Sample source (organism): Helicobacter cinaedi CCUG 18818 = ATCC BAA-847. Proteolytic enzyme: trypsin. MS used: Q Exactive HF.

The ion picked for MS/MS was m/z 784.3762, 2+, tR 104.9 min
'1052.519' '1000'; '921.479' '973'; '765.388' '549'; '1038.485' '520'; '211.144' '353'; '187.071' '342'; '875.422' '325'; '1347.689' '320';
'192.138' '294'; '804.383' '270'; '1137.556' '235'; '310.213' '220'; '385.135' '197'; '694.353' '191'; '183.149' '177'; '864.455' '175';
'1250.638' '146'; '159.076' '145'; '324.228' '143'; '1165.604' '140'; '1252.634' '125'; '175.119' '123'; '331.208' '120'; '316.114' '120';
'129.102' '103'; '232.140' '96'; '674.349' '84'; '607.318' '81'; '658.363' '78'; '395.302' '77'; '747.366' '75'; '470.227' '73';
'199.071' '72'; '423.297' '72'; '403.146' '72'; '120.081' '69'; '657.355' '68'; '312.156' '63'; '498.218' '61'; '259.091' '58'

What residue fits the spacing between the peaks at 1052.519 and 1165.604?
Delta = 113.085; match: leucine or isoleucine (L/I) (residue mass 113.084).

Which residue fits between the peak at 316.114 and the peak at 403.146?
The two peaks differ by 87.032; this matches serine (S), residue mass 87.032.

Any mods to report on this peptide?
No, none to report.

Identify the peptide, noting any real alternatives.
* GEESIMGVASFEVGR - 99%

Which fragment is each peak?
y1 (175.119) | y2 (232.140) | y3 (331.208) | y5 (607.318) | y6 (694.353) | y7 (765.388) | y8 (864.455) | y9 (921.479) | y10 (1052.519) | y11 (1165.604) | y12 (1252.634) | b2 (187.071) | b3 (316.114) | b4 (403.146) | b4-18 (385.135) | b5-18 (498.218) | a2 (159.076) | internal EE (259.091) | immonium F (120.081)

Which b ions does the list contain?
b2, b3 and b4.

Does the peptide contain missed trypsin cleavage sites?
No site was missed.

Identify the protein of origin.
Methyl-accepting chemotaxis protein (HCBAA847_0953, A0AAI8MMY0), residues 284 to 298 (shared; other genes: 1).

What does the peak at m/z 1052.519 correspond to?
The peak at m/z 1052.519 belongs to y10, i.e. the last 10 residues (MGVASFEVGR), charge 1+.